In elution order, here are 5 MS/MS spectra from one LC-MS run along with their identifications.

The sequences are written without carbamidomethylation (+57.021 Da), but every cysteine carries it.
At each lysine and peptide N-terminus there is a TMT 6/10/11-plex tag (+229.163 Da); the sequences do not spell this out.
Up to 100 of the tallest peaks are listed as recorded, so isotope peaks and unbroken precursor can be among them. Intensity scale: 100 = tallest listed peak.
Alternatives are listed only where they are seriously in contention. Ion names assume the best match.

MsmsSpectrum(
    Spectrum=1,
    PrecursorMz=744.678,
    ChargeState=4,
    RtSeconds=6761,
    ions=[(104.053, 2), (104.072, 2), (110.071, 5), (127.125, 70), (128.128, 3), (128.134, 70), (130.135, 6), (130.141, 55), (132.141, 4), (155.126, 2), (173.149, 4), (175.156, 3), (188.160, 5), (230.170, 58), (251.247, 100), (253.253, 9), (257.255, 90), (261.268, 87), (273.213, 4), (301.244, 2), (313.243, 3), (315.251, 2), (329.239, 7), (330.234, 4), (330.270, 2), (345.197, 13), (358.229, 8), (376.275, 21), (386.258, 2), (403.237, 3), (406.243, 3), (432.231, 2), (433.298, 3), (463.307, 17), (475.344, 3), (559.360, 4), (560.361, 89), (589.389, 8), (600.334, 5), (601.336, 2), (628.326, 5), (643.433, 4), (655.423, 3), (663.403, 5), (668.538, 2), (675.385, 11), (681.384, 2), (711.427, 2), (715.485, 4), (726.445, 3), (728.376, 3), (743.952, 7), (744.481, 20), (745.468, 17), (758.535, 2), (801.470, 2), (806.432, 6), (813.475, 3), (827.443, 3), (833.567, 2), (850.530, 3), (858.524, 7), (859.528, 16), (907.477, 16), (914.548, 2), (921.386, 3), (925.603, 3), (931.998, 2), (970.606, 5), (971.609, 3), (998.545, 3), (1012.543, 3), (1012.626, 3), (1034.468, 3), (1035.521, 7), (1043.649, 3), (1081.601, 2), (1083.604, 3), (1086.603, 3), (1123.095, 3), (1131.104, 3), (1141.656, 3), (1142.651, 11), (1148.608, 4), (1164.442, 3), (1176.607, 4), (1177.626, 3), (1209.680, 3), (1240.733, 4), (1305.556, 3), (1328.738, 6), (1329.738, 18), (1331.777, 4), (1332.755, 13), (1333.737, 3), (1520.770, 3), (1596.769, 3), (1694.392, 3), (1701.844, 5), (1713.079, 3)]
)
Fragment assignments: 104.05 is M immonium, 127.13 is tag reporter, 128.13 is tag reporter, 128.13 is tag reporter, 130.14 is tag reporter, 130.14 is tag reporter, 230.17 is tag ion, 330.23 is a1, 358.23 is b1, 376.28 is y1, 463.31 is y2, 560.36 is y3, 675.39 is y4, 715.49 is b2, 806.43 is y5, 907.48 is y6, 914.55 is b10 2+, 1012.63 is b5, 1035.52 is y7, 1131.10 is y16 2+, 1142.65 is b14-NH3 2+, 1148.61 is y8, 1240.73 is b7
Potential peptides:
  QKPEAIDKETLQTMDPSK: 0.99
Theoretical neutral mass: 2974.6820 Da | Bonds covered: 12 of 17 | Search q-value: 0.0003 | From protein: Uncharacterized protein (MGAL_10B038950, A0A8B6EVM7) | Neutral mass: 2974.683 Da

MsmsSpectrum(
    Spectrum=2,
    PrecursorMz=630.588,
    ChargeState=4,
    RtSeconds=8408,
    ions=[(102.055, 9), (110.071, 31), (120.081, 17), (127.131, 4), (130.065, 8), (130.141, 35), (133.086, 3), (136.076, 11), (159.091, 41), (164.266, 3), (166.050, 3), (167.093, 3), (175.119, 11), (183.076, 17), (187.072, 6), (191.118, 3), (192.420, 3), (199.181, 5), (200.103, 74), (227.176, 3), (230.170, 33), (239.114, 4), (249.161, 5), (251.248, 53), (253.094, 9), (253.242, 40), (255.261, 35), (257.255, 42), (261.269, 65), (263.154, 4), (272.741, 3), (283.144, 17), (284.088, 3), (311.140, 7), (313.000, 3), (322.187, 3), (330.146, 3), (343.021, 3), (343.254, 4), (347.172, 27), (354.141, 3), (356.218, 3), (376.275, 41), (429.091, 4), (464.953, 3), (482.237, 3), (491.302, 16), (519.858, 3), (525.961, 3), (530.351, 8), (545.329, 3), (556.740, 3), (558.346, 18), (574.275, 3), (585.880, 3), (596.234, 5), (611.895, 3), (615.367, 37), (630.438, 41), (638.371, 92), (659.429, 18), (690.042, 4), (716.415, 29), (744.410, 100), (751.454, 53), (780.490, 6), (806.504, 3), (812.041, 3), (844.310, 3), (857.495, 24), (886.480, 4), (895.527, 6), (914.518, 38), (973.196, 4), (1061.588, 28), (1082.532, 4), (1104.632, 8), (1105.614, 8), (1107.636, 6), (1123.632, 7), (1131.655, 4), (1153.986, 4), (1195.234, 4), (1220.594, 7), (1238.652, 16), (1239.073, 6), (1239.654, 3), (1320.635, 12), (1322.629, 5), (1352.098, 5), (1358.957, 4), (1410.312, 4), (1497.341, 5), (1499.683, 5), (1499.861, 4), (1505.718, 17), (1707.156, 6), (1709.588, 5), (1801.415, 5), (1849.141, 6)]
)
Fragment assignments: 102.06 is E immonium, 110.07 is H immonium, 120.08 is F immonium, 127.13 is tag reporter, 130.14 is tag reporter, 159.09 is W immonium, 175.12 is y1, 230.17 is tag ion, 322.19 is y2, 354.14 is THD internal, 530.35 is a4, 558.35 is b4, 615.37 is b5, 716.42 is a6, 744.41 is b6, 780.49 is y4, 857.50 is b7, 895.53 is y5, 1105.61 is y7-H2O, 1123.63 is y7, 1238.65 is y8, 1239.65 is y8 13C
Potential peptides:
  ASGLGEIWTHDVEDTKFR: 0.99
Theoretical neutral mass: 2518.3222 Da | Bonds covered: 10 of 17 | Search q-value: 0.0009 | From protein: Uncharacterized protein (MGAL_10B030467, A0A8B6CKW7) | Neutral mass: 2518.323 Da

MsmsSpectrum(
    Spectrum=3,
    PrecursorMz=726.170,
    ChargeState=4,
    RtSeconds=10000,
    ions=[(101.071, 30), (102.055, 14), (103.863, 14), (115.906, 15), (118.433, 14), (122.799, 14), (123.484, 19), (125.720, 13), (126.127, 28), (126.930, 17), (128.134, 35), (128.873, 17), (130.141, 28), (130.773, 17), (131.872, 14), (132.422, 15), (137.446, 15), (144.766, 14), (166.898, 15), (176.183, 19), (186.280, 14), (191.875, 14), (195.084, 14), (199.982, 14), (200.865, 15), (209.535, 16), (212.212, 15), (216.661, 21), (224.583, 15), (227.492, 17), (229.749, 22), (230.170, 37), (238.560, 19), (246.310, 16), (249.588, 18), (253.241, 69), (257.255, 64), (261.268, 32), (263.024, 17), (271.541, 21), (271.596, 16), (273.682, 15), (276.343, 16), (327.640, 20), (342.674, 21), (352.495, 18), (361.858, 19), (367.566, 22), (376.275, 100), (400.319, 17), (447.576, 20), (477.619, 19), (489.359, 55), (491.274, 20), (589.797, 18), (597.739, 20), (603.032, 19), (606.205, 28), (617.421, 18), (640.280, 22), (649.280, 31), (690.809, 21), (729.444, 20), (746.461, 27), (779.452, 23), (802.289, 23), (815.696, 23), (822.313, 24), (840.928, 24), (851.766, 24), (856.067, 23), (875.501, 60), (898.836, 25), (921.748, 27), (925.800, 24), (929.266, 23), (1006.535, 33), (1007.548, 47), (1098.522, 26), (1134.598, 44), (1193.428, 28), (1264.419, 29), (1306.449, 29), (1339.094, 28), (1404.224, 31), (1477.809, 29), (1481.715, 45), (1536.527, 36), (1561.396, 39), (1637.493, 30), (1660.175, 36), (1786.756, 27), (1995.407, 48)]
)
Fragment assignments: 101.07 is Q immonium, 102.06 is E immonium, 126.13 is tag reporter, 128.13 is tag reporter, 130.14 is tag reporter, 230.17 is tag ion, 376.28 is y1, 489.36 is y2, 617.42 is y3, 746.46 is y4, 875.50 is y5, 1006.54 is y6, 1134.60 is y7
Potential peptides:
  GKPSSIESSPIILQMEEQIK: 0.90
Theoretical neutral mass: 2900.6501 Da | Bonds covered: 7 of 19 | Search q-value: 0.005 | From protein: Superoxide dismutase, Cu-Zn family (MGAL_10B006249, A0A8B6H5V4) | Neutral mass: 2900.651 Da

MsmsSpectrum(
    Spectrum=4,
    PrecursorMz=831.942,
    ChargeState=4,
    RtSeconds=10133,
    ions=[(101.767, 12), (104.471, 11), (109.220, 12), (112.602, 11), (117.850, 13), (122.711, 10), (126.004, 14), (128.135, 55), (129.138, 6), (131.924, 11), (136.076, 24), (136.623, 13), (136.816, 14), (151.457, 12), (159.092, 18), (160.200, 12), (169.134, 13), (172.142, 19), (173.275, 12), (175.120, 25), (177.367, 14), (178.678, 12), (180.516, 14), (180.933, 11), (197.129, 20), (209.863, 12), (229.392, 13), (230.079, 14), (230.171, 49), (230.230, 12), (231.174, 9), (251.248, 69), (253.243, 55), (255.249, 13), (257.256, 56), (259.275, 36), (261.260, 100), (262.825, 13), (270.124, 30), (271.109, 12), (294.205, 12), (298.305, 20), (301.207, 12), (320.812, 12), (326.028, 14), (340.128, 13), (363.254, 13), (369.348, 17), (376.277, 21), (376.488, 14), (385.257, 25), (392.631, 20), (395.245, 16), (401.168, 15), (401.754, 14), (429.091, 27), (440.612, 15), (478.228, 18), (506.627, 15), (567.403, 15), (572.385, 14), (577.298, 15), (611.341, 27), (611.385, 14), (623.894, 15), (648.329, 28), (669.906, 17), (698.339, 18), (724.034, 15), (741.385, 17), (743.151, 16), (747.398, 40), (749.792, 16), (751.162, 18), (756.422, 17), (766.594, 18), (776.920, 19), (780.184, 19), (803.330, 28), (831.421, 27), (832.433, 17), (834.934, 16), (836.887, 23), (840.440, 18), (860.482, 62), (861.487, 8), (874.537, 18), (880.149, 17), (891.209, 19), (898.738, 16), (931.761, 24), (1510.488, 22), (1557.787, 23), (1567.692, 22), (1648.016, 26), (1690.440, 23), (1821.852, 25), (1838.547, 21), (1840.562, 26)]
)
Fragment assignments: 128.14 is tag reporter, 129.14 is tag reporter, 136.08 is Y immonium, 175.12 is y1, 230.17 is tag ion, 231.17 is tag ion 13C, 301.21 is b1, 478.23 is y4, 577.30 is y5, 611.34 is b3, 648.33 is y6, 747.40 is y7, 860.48 is y8, 861.49 is y8 13C
Potential peptides:
  AFYEQAEIKGDNTSPNQLLVAVTSDR: 0.90
Theoretical neutral mass: 3323.7403 Da | Bonds covered: 8 of 25 | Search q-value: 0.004 | Neutral mass: 3323.739 Da

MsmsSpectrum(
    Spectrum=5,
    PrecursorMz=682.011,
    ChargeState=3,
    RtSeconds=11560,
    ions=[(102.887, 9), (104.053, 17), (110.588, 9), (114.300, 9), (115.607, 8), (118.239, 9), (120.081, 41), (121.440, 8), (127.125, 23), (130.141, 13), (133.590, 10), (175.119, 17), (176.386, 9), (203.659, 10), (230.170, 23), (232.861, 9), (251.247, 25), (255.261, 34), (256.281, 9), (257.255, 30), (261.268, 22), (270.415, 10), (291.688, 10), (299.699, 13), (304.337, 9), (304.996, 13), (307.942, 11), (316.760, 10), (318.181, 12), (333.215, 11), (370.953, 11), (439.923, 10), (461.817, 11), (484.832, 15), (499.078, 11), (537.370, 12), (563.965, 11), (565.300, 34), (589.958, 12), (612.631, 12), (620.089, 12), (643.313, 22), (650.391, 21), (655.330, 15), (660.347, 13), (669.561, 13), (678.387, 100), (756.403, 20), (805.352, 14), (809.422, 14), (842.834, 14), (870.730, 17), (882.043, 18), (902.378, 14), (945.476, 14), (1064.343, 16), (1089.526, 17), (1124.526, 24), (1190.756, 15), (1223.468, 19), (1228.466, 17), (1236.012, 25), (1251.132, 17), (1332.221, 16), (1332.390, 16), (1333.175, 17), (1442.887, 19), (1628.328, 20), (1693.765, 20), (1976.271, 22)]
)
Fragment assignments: 104.05 is M immonium, 120.08 is F immonium, 127.13 is tag reporter, 130.14 is tag reporter, 175.12 is y1, 230.17 is tag ion, 318.18 is FGL internal, 333.22 is a1, 565.30 is b3, 643.31 is y5-NH3, 650.39 is a4, 660.35 is y5, 678.39 is b4, 756.40 is y6-NH3, 809.42 is b5, 1089.53 is y9-NH3, 1124.53 is b8
Potential peptides:
  MFGLMEADFLDDVRR: 0.90
Theoretical neutral mass: 2043.0121 Da | Bonds covered: 6 of 14 | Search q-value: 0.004 | From protein: Signal peptidase complex catalytic subunit SEC11 (MGAL_10B032605, A0A8B6BZ95) | Neutral mass: 2043.011 Da

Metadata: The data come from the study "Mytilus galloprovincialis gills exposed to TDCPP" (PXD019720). Sample origin: Mytilus galloprovincialis. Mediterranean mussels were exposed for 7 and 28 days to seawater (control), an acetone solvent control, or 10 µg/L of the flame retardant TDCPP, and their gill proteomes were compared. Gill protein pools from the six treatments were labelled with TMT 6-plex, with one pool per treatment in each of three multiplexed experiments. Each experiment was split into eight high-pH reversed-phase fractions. The sample: run type: fraction series; material: gills; mixed conditions: control, solvent control (acetone) and TDCPP 10 µg/L at 7 and 28 days; extract: high pH reversed-phase peptide fraction; fraction: fraction 5. Proteolysis: trypsin. The instrument used was LTQ Orbitrap Elite.